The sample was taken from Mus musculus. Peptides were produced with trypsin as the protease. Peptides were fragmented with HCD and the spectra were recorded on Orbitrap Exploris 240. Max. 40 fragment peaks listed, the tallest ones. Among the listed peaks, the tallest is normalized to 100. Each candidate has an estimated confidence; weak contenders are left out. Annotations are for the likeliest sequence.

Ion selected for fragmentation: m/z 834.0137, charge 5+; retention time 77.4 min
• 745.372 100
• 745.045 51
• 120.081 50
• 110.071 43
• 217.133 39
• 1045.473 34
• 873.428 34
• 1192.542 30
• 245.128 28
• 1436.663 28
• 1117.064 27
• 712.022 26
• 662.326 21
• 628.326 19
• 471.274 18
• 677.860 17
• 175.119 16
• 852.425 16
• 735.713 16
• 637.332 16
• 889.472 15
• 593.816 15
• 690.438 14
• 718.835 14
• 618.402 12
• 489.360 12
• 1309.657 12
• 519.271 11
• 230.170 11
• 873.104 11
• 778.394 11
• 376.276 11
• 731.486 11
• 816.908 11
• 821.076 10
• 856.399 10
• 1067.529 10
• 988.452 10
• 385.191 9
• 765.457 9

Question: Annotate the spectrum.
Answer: 110.071 Imm-H; 120.081 Imm-F; 175.119 y1; 217.133 internal PF-CO; 230.170 cleaved tag; 245.128 internal PF; 385.191 internal GVPM; 471.274 b7 2+; 519.271 y4; 593.816 b9 2+; 628.326 b10-H2O 2+; 637.332 b10 2+; 677.860 b11-H2O 2+; 690.438 b4; 712.022 b18 3+; 718.835 y12 2+; 745.045 b19 3+; 745.372 y6; 816.908 b13 2+; 821.076 b21 3+; 852.425 b14 2+; 856.399 y7-NH3; 873.104 b23 3+; 873.428 y7; 988.452 y8; 1045.473 y9; 1067.529 b18 2+; 1117.064 b19 2+; 1192.542 y10; 1436.663 y12

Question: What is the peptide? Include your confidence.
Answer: [TMT6plex]-LFVTHGGMNSVMEAVHHGVPMVGIPFFGDQPENMVR (prob. 99%)

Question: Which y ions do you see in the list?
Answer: y1, y4, y6, y7, y8, y9, y10 and y12.

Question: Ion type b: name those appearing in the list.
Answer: b4, b7, b9, b10, b13, b14, b18, b19, b21 and b23.

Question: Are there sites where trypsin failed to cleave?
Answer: No missed cleavages.